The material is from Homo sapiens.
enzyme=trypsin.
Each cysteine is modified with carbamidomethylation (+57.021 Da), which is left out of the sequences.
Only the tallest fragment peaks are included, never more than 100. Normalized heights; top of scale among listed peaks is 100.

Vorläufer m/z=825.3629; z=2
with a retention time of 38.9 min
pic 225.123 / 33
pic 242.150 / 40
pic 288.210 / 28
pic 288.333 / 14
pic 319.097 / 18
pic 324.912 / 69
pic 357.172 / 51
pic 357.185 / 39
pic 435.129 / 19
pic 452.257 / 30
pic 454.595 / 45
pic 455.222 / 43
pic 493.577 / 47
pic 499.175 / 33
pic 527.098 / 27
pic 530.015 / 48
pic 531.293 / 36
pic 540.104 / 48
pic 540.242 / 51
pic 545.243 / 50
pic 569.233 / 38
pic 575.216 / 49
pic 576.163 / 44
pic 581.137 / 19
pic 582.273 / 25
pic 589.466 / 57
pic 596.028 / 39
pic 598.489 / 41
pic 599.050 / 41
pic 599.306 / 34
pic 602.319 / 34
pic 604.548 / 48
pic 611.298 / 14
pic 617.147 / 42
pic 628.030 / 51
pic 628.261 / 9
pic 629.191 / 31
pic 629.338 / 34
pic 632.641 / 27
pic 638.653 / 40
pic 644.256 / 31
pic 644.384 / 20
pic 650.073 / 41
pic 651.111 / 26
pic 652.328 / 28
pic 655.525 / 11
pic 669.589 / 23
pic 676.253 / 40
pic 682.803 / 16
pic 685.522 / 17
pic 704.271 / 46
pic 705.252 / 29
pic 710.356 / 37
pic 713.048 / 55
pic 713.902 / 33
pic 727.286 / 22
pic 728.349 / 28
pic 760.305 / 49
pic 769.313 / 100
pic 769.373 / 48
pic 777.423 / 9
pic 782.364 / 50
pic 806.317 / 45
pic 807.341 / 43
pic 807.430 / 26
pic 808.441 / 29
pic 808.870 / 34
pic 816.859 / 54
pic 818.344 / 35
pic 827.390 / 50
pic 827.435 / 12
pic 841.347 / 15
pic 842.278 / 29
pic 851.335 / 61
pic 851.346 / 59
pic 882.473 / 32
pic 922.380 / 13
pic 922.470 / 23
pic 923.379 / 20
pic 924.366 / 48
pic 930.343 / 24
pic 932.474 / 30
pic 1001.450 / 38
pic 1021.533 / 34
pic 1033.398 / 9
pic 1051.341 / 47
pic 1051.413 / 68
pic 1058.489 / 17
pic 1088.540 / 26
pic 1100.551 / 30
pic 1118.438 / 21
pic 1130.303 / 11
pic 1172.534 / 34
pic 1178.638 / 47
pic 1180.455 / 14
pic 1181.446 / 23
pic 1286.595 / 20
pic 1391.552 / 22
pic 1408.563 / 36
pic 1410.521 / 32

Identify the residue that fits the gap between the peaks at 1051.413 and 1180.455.
The observed gap, 129.042, agrees with the residue mass of glutamate (E), 129.043.

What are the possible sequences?
LQDLEEAFENAY(ph)K
ID confidence: near certain, 99%
Close rivals: n/a

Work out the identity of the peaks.
575.22 → y4
704.27 → y5
851.34 → y6
922.38 → y7
1051.41 → y8
1180.46 → y9
1408.56 → y11
242.15 → b2
357.17 → b3
599.31 → b5
728.35 → b6
1033.40 → y8-18
1391.55 → y11-17
760.31 → y12-17^2
225.12 → b2-17
452.26 → b4-18
582.27 → b5-17
782.36 → b7-17
1058.49 → b9-17
816.86 → parent-17^2

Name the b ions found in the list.
b2, b3, b5 and b6.

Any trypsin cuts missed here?
Missed sites: 0.